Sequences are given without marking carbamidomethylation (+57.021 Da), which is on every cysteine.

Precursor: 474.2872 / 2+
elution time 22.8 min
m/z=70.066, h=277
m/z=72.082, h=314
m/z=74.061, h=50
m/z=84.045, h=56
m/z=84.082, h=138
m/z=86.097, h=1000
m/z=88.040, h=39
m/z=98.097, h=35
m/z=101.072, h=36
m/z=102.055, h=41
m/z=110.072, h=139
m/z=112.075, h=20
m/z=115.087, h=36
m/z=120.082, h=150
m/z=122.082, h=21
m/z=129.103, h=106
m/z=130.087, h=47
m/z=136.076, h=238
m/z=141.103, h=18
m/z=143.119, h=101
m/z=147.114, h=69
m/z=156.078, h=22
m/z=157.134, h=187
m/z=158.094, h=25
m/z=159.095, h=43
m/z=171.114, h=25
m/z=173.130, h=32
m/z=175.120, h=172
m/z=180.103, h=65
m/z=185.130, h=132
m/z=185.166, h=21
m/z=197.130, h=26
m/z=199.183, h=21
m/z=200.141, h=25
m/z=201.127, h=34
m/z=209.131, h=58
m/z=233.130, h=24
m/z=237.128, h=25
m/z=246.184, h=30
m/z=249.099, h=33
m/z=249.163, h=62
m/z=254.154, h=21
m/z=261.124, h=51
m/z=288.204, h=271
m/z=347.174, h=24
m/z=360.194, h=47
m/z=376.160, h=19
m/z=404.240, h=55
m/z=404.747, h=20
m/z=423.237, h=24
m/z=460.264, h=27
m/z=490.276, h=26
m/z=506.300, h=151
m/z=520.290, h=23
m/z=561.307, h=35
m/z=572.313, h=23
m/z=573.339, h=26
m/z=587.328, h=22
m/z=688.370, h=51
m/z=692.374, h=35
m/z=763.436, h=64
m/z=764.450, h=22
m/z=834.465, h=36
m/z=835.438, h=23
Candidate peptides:
* LAASVPYVK: 0.99
Formula: C45H74N10O12
Mass error: +11.7 ppm
Cleavages seen: 5 of 8
Source protein: Exportin-7 (XPO7, Q9UIA9)
Protein positions: 387-395
Species: Homo sapiens
Neutral mass: 946.560 Da
Residues the ladder does not order: A3-V5, P6-Y7
Annotation:
ion	m/z
y1	147.11
y2	246.18
y4	506.30
y7	763.44
y8	834.47
b2	185.13
y1-H2O	129.10
y1-NH3	130.09
a2	157.13
int(VP)	197.13
int(PY-CO)	233.13
int(PY)	261.12
int(VPY)	360.19
Imm-P	70.07
Imm-V	72.08
Imm-K-NH3	84.08
Imm-L/I	86.10
Imm-Y	136.08

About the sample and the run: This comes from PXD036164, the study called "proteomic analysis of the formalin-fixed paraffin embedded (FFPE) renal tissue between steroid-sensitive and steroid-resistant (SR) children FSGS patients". The sample derives from Homo sapiens. Sample details: material: kidney biopsy, formalin-fixed paraffin-embedded; clinical group: focal segmental glomerulosclerosis (children). The proteins were cleaved with trypsin. The instrument in this experiment was Q Exactive HF; ions were fragmented by HCD.